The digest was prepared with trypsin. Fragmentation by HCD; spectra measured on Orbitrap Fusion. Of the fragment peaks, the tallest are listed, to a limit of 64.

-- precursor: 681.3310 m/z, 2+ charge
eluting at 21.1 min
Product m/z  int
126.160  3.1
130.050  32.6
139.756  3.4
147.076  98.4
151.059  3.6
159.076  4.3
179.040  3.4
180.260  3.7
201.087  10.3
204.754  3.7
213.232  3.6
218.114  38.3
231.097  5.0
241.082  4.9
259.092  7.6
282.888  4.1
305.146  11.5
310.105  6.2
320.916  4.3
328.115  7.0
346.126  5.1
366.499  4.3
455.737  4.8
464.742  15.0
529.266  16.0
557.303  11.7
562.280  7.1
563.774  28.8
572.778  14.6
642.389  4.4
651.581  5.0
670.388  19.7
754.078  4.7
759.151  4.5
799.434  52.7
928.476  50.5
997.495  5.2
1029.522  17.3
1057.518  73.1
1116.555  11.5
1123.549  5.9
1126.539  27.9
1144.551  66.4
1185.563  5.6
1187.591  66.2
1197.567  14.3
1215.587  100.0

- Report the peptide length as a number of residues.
  Residue count: 12.

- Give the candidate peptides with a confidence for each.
  LGRTELEEESAQ (high)

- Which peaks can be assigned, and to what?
  147.08 (y1), 218.11 (y2), 305.15 (y3), 557.30 (b5), 670.39 (b6), 799.43 (b7), 928.48 (b8), 464.74 (b8^2), 1057.52 (b9), 529.27 (b9^2), 1144.55 (b10), 572.78 (b10^2), 1215.59 (b11), 130.05 (y1-NH3), 201.09 (y2-NH3), 455.74 (b8-H2O^2), 1126.54 (b10-H2O), 563.77 (b10-H2O^2), 1197.57 (b11-H2O), 1029.52 (a9), 1116.56 (a10), 1187.59 (a11), 159.08 (int. SA), 231.10 (int. TE), 241.08 (int. EE-H2O), 259.09 (int. EE), 328.12 (int. EES-H2O), 346.13 (int. EES)

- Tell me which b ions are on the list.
  b5, b6, b7, b8, b9, b10 and b11.

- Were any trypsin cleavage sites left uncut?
  No cut occurred after R3, so the count is 1.

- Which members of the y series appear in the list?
  y1, y2 and y3.